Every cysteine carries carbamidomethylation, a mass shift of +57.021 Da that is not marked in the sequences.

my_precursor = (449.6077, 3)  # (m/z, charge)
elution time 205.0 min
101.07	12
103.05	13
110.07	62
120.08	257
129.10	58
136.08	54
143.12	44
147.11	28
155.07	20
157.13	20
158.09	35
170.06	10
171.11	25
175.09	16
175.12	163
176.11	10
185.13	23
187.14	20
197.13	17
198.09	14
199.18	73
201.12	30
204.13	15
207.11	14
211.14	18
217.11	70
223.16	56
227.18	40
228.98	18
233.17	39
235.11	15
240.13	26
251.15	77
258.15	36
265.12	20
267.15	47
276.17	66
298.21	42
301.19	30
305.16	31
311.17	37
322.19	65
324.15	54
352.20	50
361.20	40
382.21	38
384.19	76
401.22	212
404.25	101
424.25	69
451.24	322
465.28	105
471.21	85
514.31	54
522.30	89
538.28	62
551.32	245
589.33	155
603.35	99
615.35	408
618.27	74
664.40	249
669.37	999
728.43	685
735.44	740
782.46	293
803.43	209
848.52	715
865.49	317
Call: VAGASLLALFKEK (99%)
PTMs: none; Elemental formula: C63H107N15O17; Calculated monoisotopic mass: 1345.7969 Da; Mass error: +3.2 ppm; Bond coverage: 7 of 12; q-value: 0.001; From protein: Ribosomal protein RPS23 (BN1205_025830, B9PHL8); Precursor neutral mass: 1345.801 Da; Order not fixed by the main ion series: V1-A2, G3-L6, K11-E12
What each peak is:
120.08  imm. F
129.10  y1-H2O
143.12  a2
147.11  y1
171.11  b2
258.15  y2-H2O
298.21  int LLA
404.25  y3
551.32  y4
664.40  y5
735.44  y6
848.52  y7

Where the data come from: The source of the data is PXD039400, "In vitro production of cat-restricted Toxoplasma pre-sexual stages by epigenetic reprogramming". Organisms in this study: Homo sapiens and Toxoplasma gondii RH. Recorded for this sample: strain: RH AP2XII-1 mAID / AP2XI-2 mAID; material: infected human foreskin fibroblast cells; genotype: AP2XII-1 and AP2XI-2 conditional double knockdown (auxin-inducible degron); treatment: indole-3-acetic acid (AP2 depletion); time: 48 h; medium: DMEM with 10% fetal bovine serum. The digest was prepared with trypsin. Spectra were acquired on Q Exactive HF.